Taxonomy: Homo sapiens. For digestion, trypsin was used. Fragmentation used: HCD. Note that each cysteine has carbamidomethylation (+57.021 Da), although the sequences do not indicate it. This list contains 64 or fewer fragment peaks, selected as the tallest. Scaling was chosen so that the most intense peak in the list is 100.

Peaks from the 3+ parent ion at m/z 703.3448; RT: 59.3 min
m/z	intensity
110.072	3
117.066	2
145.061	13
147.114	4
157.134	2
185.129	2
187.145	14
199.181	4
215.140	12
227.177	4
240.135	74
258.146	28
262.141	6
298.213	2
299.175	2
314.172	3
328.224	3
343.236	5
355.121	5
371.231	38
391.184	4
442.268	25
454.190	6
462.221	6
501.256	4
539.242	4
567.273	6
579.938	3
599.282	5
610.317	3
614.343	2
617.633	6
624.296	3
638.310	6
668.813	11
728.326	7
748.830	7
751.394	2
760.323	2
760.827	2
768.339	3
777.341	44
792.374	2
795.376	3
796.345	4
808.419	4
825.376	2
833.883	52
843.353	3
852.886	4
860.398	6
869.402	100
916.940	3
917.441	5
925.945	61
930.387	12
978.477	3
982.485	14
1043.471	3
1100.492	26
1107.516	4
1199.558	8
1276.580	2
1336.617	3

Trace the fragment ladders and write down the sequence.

Since the precursor at m/z 703.3448 has charge 3+, its neutral mass is 2107.013 Da.

y ions in order from the C-terminus, measured from water plus a proton (19.018):
y1 147.114: +128.096 = K
y2 262.141: +115.027 = D
y3 391.184: +129.043 = E
y4 462.221: +71.037 = A
y5 599.282: +137.061 = H
y6 728.326: +129.044 = E
y7 843.353: +115.027 = D
y8 930.387: +87.034 = S
y9 1043.471: +113.084 = L/I
y10 1100.492: +57.021 = G
y11 1199.558: +99.066 = V
y12 1336.617: +137.059 = H
Last y -> MH+ (whole peptide): 771.40 = a gap that this step does not resolve

Reading the b ions from the N-terminus, with a proton (1.007) as the start:
b ion 145.061: +144.054 = a gap that could be G + S
b ion 258.146: +113.085 = L/I
b ion 371.231: +113.085 = L/I
b ion 442.268: +71.037 = A

b 442.268 plus y 1336.617 differs from the neutral mass plus two protons by 330.14 = a gap that this step does not resolve

Combined: [gap 144.054]LLA[gap 330.14]HVGLSDEHAEDK. These steps give only the mass of each gap. L is written for L/I.

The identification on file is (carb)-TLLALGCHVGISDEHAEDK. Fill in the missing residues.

144.054: (carb)-T, 144.053 by calculation
330.14: LGC(cam), 330.136 by calculation
The whole peptide comes to 2107.000 Da, against 2107.013 measured.

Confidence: 99%
Ions assigned:
ion	m/z
Imm-H	110.072
a_1	117.066
b_1	145.061
y_1	147.114
int(LA-CO)	157.134
int(LA)	185.129
int(LL-CO)	199.181
int(LL)	227.177
b_2-H2O	240.135
b_2	258.146
y_2	262.141
int(LLA)	298.213
a_3	343.236
int(GCH)	355.121
b_3	371.231
y_3	391.184
b_4	442.268
int(GCHV)	454.190
y_4	462.221
y_16^3+	579.938
y_5	599.282
y_17^3+	617.633
y_12^2+	668.813
y_6	728.326
y_13^2+	748.830
y_14-H2O^2+	768.339
y_14^2+	777.341
y_15-NH3^2+	825.376
y_15^2+	833.883
y_7	843.353
y_16-H2O^2+	860.398
y_16^2+	869.402
y_17-H2O^2+	916.940
y_17-H2O^2+ M+1	917.441
y_17^2+	925.945
y_8	930.387
y_18^2+	982.485
y_9	1043.471
y_10	1100.492
y_11	1199.558
y_12	1336.617